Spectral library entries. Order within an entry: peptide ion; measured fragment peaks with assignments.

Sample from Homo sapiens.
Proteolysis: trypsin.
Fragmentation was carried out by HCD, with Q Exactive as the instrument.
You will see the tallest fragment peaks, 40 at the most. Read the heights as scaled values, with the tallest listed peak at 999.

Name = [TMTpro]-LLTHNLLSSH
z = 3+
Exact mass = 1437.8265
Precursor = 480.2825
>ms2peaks
peak_mz: 110.07, ab: 999, ion: imm H
peak_mz: 120.08, ab: 79
peak_mz: 136.08, ab: 55
peak_mz: 156.08, ab: 386, ion: y1
peak_mz: 175.12, ab: 59
peak_mz: 200.14, ab: 56, ion: int. NL-28
peak_mz: 207.09, ab: 18
peak_mz: 225.10, ab: 65, ion: y2-18
peak_mz: 228.13, ab: 32, ion: int. NL
peak_mz: 230.17, ab: 33
peak_mz: 239.11, ab: 26, ion: int. TH
peak_mz: 243.11, ab: 74, ion: y2
peak_mz: 252.11, ab: 50, ion: int. HN
peak_mz: 305.21, ab: 100, ion: intact tag
peak_mz: 312.13, ab: 21, ion: y3-18
peak_mz: 328.20, ab: 42
peak_mz: 330.14, ab: 64, ion: y3
peak_mz: 341.22, ab: 21, ion: int. NLL
peak_mz: 371.25, ab: 28
peak_mz: 373.22, ab: 21
peak_mz: 376.25, ab: 87
peak_mz: 385.25, ab: 49, ion: b4(2+)
peak_mz: 388.29, ab: 23
peak_mz: 390.30, ab: 72, ion: a1
peak_mz: 399.24, ab: 23
peak_mz: 418.30, ab: 225, ion: b1
peak_mz: 442.27, ab: 152, ion: b5(2+)
peak_mz: 443.23, ab: 22, ion: y4
peak_mz: 451.32, ab: 107
peak_mz: 466.24, ab: 19, ion: int. LTHN
peak_mz: 489.34, ab: 60
peak_mz: 498.81, ab: 19, ion: b6(2+)
peak_mz: 531.38, ab: 133, ion: b2
peak_mz: 533.25, ab: 28
peak_mz: 588.40, ab: 61
peak_mz: 604.29, ab: 20
peak_mz: 604.44, ab: 23, ion: a3
peak_mz: 614.42, ab: 73, ion: b3-18
peak_mz: 632.43, ab: 178, ion: b3
peak_mz: 670.35, ab: 23, ion: y6
Reliability: 99%

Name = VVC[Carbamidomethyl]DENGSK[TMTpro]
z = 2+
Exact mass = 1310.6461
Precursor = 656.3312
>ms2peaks
peak_mz: 102.06, ab: 60, ion: imm E
peak_mz: 116.02, ab: 88
peak_mz: 117.10, ab: 85
peak_mz: 157.06, ab: 76
peak_mz: 171.15, ab: 999, ion: a2
peak_mz: 185.06, ab: 288
peak_mz: 199.14, ab: 385, ion: b2
peak_mz: 204.08, ab: 52
peak_mz: 230.06, ab: 327
peak_mz: 230.17, ab: 149
peak_mz: 245.08, ab: 117, ion: int. DE
peak_mz: 248.07, ab: 140, ion: int. C[Carbamidomethyl]D-28
peak_mz: 258.05, ab: 64
peak_mz: 259.04, ab: 125
peak_mz: 260.11, ab: 121, ion: int. VC[Carbamidomethyl]
peak_mz: 276.07, ab: 860, ion: int. C[Carbamidomethyl]D
peak_mz: 284.12, ab: 50
peak_mz: 305.21, ab: 175, ion: intact tag
peak_mz: 359.18, ab: 106, ion: b3
peak_mz: 375.13, ab: 124, ion: int. VC[Carbamidomethyl]D
peak_mz: 377.11, ab: 55
peak_mz: 387.10, ab: 82, ion: int. C[Carbamidomethyl]DE-18
peak_mz: 388.29, ab: 147
peak_mz: 405.11, ab: 469, ion: int. C[Carbamidomethyl]DE
peak_mz: 451.32, ab: 889, ion: y1
peak_mz: 504.18, ab: 57, ion: int. VC[Carbamidomethyl]DE
peak_mz: 519.15, ab: 52, ion: int. C[Carbamidomethyl]DEN
peak_mz: 538.35, ab: 495, ion: y2
peak_mz: 577.36, ab: 68, ion: y3-18
peak_mz: 595.37, ab: 888, ion: y3
peak_mz: 674.38, ab: 57
peak_mz: 692.39, ab: 212, ion: y4-17
peak_mz: 709.42, ab: 569, ion: y4
peak_mz: 803.42, ab: 60
peak_mz: 820.45, ab: 102, ion: y5-18
peak_mz: 821.43, ab: 144, ion: y5-17
peak_mz: 838.46, ab: 191, ion: y5
peak_mz: 936.46, ab: 96, ion: y6-17
peak_mz: 953.49, ab: 179, ion: y6
peak_mz: 1113.52, ab: 107, ion: y7
Reliability: 99%

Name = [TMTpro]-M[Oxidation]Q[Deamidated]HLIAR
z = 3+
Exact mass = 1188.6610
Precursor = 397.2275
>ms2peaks
peak_mz: 100.11, ab: 51
peak_mz: 102.06, ab: 79
peak_mz: 110.07, ab: 999, ion: imm H
peak_mz: 112.09, ab: 50, ion: imm R-17
peak_mz: 114.07, ab: 36
peak_mz: 115.09, ab: 36
peak_mz: 116.07, ab: 59
peak_mz: 158.09, ab: 100, ion: y1-17
peak_mz: 175.12, ab: 413, ion: y1
peak_mz: 186.12, ab: 40
peak_mz: 199.18, ab: 101, ion: int. LI-28
peak_mz: 221.10, ab: 74
peak_mz: 223.16, ab: 47, ion: int. HL-28
peak_mz: 227.18, ab: 50, ion: int. LI
peak_mz: 229.13, ab: 145, ion: y2-17
peak_mz: 246.16, ab: 134, ion: y2
peak_mz: 249.10, ab: 56
peak_mz: 251.15, ab: 55, ion: int. HL
peak_mz: 267.11, ab: 52, ion: int. Q[Deamidated]H
peak_mz: 304.68, ab: 46
peak_mz: 305.20, ab: 65, ion: y5(2+)
peak_mz: 305.21, ab: 139, ion: intact tag
peak_mz: 313.68, ab: 62
peak_mz: 327.68, ab: 128
peak_mz: 342.21, ab: 41, ion: y3-17
peak_mz: 345.68, ab: 112
peak_mz: 359.24, ab: 393, ion: y3
peak_mz: 359.68, ab: 40, ion: b3(2+)
peak_mz: 380.19, ab: 36, ion: int. Q[Deamidated]HL
peak_mz: 388.25, ab: 170
peak_mz: 388.71, ab: 45
peak_mz: 452.25, ab: 75, ion: b1
peak_mz: 472.32, ab: 470, ion: y4
peak_mz: 489.30, ab: 108
peak_mz: 517.29, ab: 318, ion: b2-64
peak_mz: 581.29, ab: 66, ion: b2
peak_mz: 609.38, ab: 139, ion: y5
peak_mz: 654.35, ab: 43, ion: b3-64
peak_mz: 738.43, ab: 100, ion: y6
peak_mz: 821.46, ab: 40
Reliability: 99%

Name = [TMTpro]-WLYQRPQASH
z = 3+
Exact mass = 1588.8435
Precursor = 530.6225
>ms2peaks
peak_mz: 101.07, ab: 40, ion: imm Q
peak_mz: 110.07, ab: 999, ion: imm H
peak_mz: 112.09, ab: 33, ion: imm R-17
peak_mz: 115.09, ab: 39
peak_mz: 120.08, ab: 76
peak_mz: 136.08, ab: 241, ion: imm Y
peak_mz: 156.08, ab: 571, ion: y1
peak_mz: 159.09, ab: 166, ion: imm W
peak_mz: 175.12, ab: 49
peak_mz: 225.10, ab: 80, ion: y2-18
peak_mz: 226.12, ab: 67, ion: int. PQ
peak_mz: 230.17, ab: 88
peak_mz: 243.11, ab: 88, ion: y2
peak_mz: 244.11, ab: 45
peak_mz: 268.14, ab: 36
peak_mz: 297.15, ab: 35, ion: int. PQA
peak_mz: 305.21, ab: 138, ion: intact tag
peak_mz: 314.15, ab: 31, ion: y3
peak_mz: 321.21, ab: 61
peak_mz: 323.22, ab: 49
peak_mz: 388.29, ab: 37
peak_mz: 418.30, ab: 55
peak_mz: 451.32, ab: 134
peak_mz: 463.30, ab: 85, ion: a1
peak_mz: 475.32, ab: 44
peak_mz: 491.29, ab: 205, ion: b1
peak_mz: 539.26, ab: 59, ion: y5
peak_mz: 548.37, ab: 41
peak_mz: 604.38, ab: 118, ion: b2
peak_mz: 624.86, ab: 31
peak_mz: 638.86, ab: 45, ion: b7(2+)
peak_mz: 660.38, ab: 76
peak_mz: 703.90, ab: 49
peak_mz: 823.42, ab: 33, ion: y7
peak_mz: 849.42, ab: 35
peak_mz: 962.50, ab: 44
peak_mz: 986.48, ab: 77, ion: y8
peak_mz: 1099.56, ab: 86, ion: y9
peak_mz: 1249.66, ab: 32
peak_mz: 1250.66, ab: 40
Reliability: 99%

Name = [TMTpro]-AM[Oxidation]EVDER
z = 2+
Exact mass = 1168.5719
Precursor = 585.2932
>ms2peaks
peak_mz: 102.06, ab: 32, ion: imm E
peak_mz: 110.07, ab: 52
peak_mz: 112.09, ab: 57, ion: imm R-17
peak_mz: 116.07, ab: 55
peak_mz: 158.09, ab: 45, ion: y1-17
peak_mz: 175.12, ab: 351, ion: y1
peak_mz: 230.17, ab: 39
peak_mz: 233.18, ab: 26
peak_mz: 269.12, ab: 37
peak_mz: 277.22, ab: 24
peak_mz: 286.15, ab: 36, ion: y2-18
peak_mz: 287.13, ab: 62, ion: y2-17
peak_mz: 288.14, ab: 26
peak_mz: 304.16, ab: 999, ion: y2
peak_mz: 305.21, ab: 42, ion: intact tag
peak_mz: 348.26, ab: 47, ion: a1
peak_mz: 376.25, ab: 80, ion: b1
peak_mz: 402.16, ab: 30, ion: y3-17
peak_mz: 451.32, ab: 32
peak_mz: 459.29, ab: 32, ion: b2-64
peak_mz: 510.28, ab: 130
peak_mz: 518.26, ab: 29, ion: y4
peak_mz: 534.32, ab: 24
peak_mz: 553.29, ab: 248, ion: precursor-64(2+)
peak_mz: 588.33, ab: 84, ion: b3-64
peak_mz: 647.30, ab: 34, ion: y5
peak_mz: 652.33, ab: 37, ion: b3
peak_mz: 687.40, ab: 33, ion: b4-64
peak_mz: 716.39, ab: 29
peak_mz: 773.34, ab: 38
peak_mz: 802.43, ab: 194, ion: b5-64
peak_mz: 927.42, ab: 27
peak_mz: 928.42, ab: 48
peak_mz: 930.43, ab: 35
peak_mz: 933.44, ab: 27
peak_mz: 944.45, ab: 122
peak_mz: 945.44, ab: 308
peak_mz: 948.45, ab: 141
peak_mz: 950.47, ab: 157
peak_mz: 1009.44, ab: 30
Reliability: 99%

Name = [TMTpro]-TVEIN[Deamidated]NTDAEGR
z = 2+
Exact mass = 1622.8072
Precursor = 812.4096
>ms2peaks
peak_mz: 112.09, ab: 63, ion: imm R-17
peak_mz: 158.09, ab: 93, ion: y1-17
peak_mz: 175.12, ab: 145, ion: y1
peak_mz: 215.11, ab: 73, ion: y2-17
peak_mz: 230.08, ab: 36, ion: int. N[Deamidated]N
peak_mz: 230.17, ab: 94
peak_mz: 232.14, ab: 369, ion: y2
peak_mz: 233.18, ab: 46
peak_mz: 305.21, ab: 82, ion: intact tag
peak_mz: 362.24, ab: 38
peak_mz: 406.26, ab: 182, ion: b1
peak_mz: 432.22, ab: 684, ion: y4
peak_mz: 434.26, ab: 42
peak_mz: 451.32, ab: 151
peak_mz: 505.33, ab: 94, ion: b2
peak_mz: 521.29, ab: 87
peak_mz: 547.25, ab: 46, ion: y5
peak_mz: 564.40, ab: 38
peak_mz: 634.37, ab: 254, ion: b3
peak_mz: 648.30, ab: 49, ion: y6
peak_mz: 718.31, ab: 36
peak_mz: 745.31, ab: 115, ion: y7-17
peak_mz: 747.38, ab: 58
peak_mz: 747.46, ab: 101, ion: b4
peak_mz: 762.34, ab: 999, ion: y7
peak_mz: 831.36, ab: 43
peak_mz: 859.35, ab: 58, ion: y8-18
peak_mz: 860.34, ab: 62, ion: y8-17
peak_mz: 862.48, ab: 101, ion: b5
peak_mz: 877.36, ab: 337, ion: y8
peak_mz: 949.44, ab: 45
peak_mz: 990.45, ab: 95, ion: y9
peak_mz: 1218.56, ab: 45, ion: y11
peak_mz: 1450.68, ab: 36
peak_mz: 1451.68, ab: 50
peak_mz: 1462.68, ab: 57
peak_mz: 1463.68, ab: 124
peak_mz: 1466.69, ab: 81
peak_mz: 1467.69, ab: 115
peak_mz: 1468.70, ab: 150
Reliability: 99%